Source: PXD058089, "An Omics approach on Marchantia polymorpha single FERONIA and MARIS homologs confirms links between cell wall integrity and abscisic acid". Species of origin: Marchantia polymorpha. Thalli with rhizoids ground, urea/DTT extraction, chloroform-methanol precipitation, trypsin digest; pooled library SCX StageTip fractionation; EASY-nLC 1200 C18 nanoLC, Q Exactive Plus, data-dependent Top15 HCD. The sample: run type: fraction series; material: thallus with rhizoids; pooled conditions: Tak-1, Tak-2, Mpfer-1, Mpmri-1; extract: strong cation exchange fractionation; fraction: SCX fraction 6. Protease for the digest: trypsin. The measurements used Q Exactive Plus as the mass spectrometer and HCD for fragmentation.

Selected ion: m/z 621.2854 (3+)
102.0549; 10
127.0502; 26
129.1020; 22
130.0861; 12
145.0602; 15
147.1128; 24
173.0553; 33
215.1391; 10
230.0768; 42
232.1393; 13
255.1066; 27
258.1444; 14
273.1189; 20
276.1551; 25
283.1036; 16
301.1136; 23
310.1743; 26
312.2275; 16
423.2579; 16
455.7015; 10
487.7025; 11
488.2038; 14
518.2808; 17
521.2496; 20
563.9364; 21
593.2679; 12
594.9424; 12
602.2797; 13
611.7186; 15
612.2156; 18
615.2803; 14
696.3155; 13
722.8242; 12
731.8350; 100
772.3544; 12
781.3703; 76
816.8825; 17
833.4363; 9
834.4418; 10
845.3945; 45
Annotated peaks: immonium E 102.0549, y1-H2O+ 129.1020, y1-NH3+ 130.0861, a2+ 145.0602, y1+ 147.1128, b2+ 173.0553, b3+ 230.0768, y2-H2O+ 258.1444, a4+ 273.1189, y2+ 276.1551, b4-H2O+ 283.1036, b4+ 301.1136, y8-H2O++ 487.7025, y4+ 518.2808, y15+++ 563.9364, y16+++ 602.2797, y11++ 696.3155, y12-H2O++ 722.8242, y12++ 731.8350, y13++ 781.3703, y14++ 816.8825, y15++ 845.3945
Putative peptide: GDGAVADRKDDEDLEEK [0.99]
Theoretical neutral mass: 1860.8337 Da | Precursor error: +0.3 ppm | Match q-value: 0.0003